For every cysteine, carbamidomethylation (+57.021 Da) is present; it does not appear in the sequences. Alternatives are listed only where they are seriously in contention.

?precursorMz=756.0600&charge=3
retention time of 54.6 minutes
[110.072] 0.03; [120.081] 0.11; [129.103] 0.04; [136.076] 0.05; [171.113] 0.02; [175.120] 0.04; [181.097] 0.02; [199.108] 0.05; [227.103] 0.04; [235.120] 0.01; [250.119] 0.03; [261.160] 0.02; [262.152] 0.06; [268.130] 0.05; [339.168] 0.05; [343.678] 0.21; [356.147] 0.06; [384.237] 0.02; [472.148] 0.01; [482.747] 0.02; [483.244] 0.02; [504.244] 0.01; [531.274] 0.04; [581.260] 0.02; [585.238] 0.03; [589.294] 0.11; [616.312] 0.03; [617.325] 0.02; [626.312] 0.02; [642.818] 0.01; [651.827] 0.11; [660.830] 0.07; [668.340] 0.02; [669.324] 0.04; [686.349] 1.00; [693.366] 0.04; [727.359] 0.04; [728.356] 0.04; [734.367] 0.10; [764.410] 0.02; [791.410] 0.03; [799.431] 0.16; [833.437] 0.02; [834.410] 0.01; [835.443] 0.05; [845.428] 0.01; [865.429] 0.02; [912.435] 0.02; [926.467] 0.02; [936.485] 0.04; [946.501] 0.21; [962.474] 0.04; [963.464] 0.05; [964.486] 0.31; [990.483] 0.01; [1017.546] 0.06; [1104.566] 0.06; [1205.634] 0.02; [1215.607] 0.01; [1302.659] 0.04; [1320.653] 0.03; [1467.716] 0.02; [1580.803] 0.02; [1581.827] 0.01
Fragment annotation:
| m/z | ion |
|---|---|
| 175.120 | y1 +R |
| 262.152 | y2 +S |
| 589.294 | y5 +PTE |
| 686.349 | y6 +P |
| 343.678 | y6^2+ |
| 799.431 | y7 +L |
| 946.501 | y8 +F |
| 1017.546 | y9 +A |
| 1104.566 | y10 +S |
| 1205.634 | y11 +T |
| 1302.659 | y12 +P |
| 651.827 | y12^2+ |
| 384.237 | b3 +VQR |
| 693.366 | b6 +PPD |
| 764.410 | b7 +A |
| 835.443 | b8 +A |
| 964.486 | b9 +E |
| 482.747 | b9^2+ |
| 531.274 | b10^2+ +P |
| 1320.653 | b13 +TSA |
| 660.830 | b13^2+ |
| 1467.716 | b14 +F |
| 734.367 | b14^2+ |
| 1580.803 | b15 +L |
| 668.340 | y6-H2O |
| 669.324 | y6-NH3 |
| 616.312 | b12-H2O^2+ |
| 936.485 | a9 |
| 171.113 | int PT-CO |
| 181.097 | int PT-H2O |
| 199.108 | int PT |
| 227.103 | int EP |
| 261.160 | int FL |
| 504.244 | int PTSAF |
| 581.260 | int PPDAAE |
| 120.081 | immonium F |
ID: VQRPPDAAEPTSAFLPPTESR, probability 99%
Modifications: none
Molecular formula: C99H156N28O33
Precursor error: +8.5 ppm
Explained intensity: 80%
Bonds covered: 14 of 20
From protein: C-Jun-amino-terminal kinase-interacting protein 1 (MAPK8IP1, Q9UQF2)
Stretches of unproven order: V1-R3, P4-D6, P17-E19

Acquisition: Taxonomy: Homo sapiens. The fragmentation method was HCD.